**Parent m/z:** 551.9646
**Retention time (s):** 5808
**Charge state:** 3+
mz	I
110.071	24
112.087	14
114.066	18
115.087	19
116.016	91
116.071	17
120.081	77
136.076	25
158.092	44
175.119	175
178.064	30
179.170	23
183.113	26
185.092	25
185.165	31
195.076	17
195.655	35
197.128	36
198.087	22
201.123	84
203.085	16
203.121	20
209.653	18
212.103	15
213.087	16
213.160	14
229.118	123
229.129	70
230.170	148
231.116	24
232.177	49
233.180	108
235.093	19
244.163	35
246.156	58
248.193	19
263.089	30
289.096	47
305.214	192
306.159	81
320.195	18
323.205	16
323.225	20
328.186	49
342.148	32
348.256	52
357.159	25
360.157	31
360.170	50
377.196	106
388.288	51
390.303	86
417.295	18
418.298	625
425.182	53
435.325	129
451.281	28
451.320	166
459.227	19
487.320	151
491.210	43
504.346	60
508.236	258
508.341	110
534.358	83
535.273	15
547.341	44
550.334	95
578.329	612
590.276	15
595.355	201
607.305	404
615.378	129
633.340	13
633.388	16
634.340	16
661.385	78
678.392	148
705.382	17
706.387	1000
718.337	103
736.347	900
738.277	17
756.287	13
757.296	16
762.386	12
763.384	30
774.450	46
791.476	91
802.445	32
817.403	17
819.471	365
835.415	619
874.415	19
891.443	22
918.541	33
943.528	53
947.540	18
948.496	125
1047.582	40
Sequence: [TMTpro]-LC[Carbamidomethyl]QLVEVMMAR
Assignment confidence: 99%
Modifications: a TMTpro tag on the N-terminus and carbamidomethylation on C2; Calculated monoisotopic mass: 1652.8737 Da; Organism: Rattus norvegicus; Observed mass: 1652.872 Da; Residues the ladder does not order: none
Matched peaks: 112.087 Imm-R-NH3, 158.092 y1-NH3+, 175.119 y1+, 185.165 int LV-CO, 201.123 int VE-CO, 203.085 int MA, 203.121 int VM-CO, 213.160 int LV, 229.118 int VE, 229.129 y2-NH3+, 231.116 int VM, 235.093 int MM-CO, 246.156 y2+, 263.089 int MM, 289.096 int C[Carbamidomethyl]Q, 305.214 tag ion, 328.186 int VEV, 342.148 int EVM-H2O, 360.157 int EVM, 360.170 y3-NH3+, 377.196 y3+, 390.303 a1+, 418.298 b1+, 459.227 int VEVM, 491.210 y4-NH3+, 508.236 y4+, 550.334 a2+, 578.329 b2+, 590.276 y5-NH3+, 607.305 y5+, 678.392 a3+, 706.387 b3+, 718.337 y6-H2O+, 736.347 y6+, 791.476 a4+, 802.445 b4-NH3+, 817.403 y7-H2O+, 819.471 b4+, 835.415 y7+, 918.541 b5+, 948.496 y8+, 1047.582 b6+

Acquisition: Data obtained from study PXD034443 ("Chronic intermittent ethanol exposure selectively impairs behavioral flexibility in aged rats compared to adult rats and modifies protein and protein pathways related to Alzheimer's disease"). The specimen is from Rattus norvegicus. Sample conditions: material: hippocampus; time: aged (70 weeks old at start); tmt mix: ethanol gavage and water gavage rats; fraction: 22. The sample was digested using trypsin. MS/MS acquired on Q Exactive HF.